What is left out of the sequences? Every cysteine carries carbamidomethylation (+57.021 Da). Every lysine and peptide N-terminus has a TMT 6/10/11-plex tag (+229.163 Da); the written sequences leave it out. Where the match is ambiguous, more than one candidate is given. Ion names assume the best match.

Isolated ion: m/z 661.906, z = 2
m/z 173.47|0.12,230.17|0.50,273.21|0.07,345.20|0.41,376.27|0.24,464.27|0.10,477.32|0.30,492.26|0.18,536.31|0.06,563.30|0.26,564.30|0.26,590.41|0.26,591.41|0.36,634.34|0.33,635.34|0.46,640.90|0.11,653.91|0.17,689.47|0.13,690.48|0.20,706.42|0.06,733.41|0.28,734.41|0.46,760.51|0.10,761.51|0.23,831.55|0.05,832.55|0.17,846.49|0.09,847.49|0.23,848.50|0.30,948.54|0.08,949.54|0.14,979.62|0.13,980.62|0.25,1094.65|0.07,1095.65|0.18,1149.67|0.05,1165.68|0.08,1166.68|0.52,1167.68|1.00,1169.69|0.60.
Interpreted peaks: y1 +K 376.27, y2 +T 477.32, y3 +I 590.41, y4 +V 689.47, y5 +A 760.51, y6 +A 831.55, b1 +D 345.20, b2 +F 492.26, b3 +A 563.30, b4 +A 634.34, b5 +V 733.41, b6 +I 846.49, a2 464.27, whole tag 230.17
ID: DFAAVITK (prob. 0.99)
Mods: only the fixed ones | Theoretical neutral mass: 1321.8011 Da | Cleavages seen: 7 of 7 | From protein: Peroxidase (CTHT_0054130, G0SBM7) | Species: Chaetomium thermophilum | Neutral mass: 1321.797 Da

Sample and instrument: Sample: Thermochaetoides thermophila. Proteolytic enzyme: trypsin. Spectra were recorded on Q Exactive Plus using HCD fragmentation.